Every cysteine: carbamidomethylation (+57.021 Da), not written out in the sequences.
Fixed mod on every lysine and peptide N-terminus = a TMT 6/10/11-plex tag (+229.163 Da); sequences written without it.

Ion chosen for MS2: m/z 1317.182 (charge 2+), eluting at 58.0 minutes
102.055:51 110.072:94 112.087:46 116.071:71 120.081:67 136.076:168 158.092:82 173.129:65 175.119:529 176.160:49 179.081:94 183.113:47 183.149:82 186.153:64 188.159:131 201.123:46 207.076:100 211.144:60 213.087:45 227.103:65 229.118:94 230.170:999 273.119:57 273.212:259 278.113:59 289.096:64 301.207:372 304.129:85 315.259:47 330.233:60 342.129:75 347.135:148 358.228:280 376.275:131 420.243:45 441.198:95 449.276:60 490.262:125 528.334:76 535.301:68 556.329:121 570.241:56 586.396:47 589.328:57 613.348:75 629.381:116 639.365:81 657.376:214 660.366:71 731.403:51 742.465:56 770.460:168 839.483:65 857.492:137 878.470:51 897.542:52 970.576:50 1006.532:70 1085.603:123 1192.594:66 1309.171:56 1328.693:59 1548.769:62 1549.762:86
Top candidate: AGPTTLSIDENIGEQFAAVSIDR (very high)
Modified residues: only the fixed ones; Chemical formula: C111[13C]4H186N29[15N]O40; Share of listed intensity explained: 69%; Backbone bonds with an ion: 17 of 22; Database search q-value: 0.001; Observed mass: 2632.349 Da
Labelled peaks:
175.119 y1 +R
490.262 y4 +SID
589.328 y5 +V
660.366 y6 +A
731.403 y7 +A
878.470 y8 +F
1006.532 y9 +Q
1192.594 y11 +GE
1548.769 y14 +ENI
301.207 b1 +A
358.228 b2 +G
556.329 b4 +PT
657.376 b5 +T
770.460 b6 +L
857.492 b7 +S
970.576 b8 +I
1085.603 b9 +D
1328.693 b11 +EN
158.092 y1-NH3
273.119 y2-NH3
639.365 b5-H2O
839.483 b7-H2O
273.212 a1
330.233 a2
528.334 a4
629.381 a5
742.465 a6
173.129 LS-CO internal
183.113 LS-H2O internal
201.123 LS internal
229.118 ID internal
102.055 Imm-E
112.087 Imm-R-NH3
120.081 Imm-F
230.170 cleaved tag
1549.762 y14 iso1

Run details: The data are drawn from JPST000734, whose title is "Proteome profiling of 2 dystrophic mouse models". The sample derives from Mus musculus. Sample details: strain: C57BL/6 background; material: tibialis anterior muscle; health: mixed: healthy and Duchenne muscular dystrophy models; time: 16 weeks of age; multiplexed genotypes: wild type, mdx, mdx52 (3 mice each); fraction: IEF fraction 12. The sample was digested using trypsin. Which instrument and fragmentation? Q Exactive and HCD.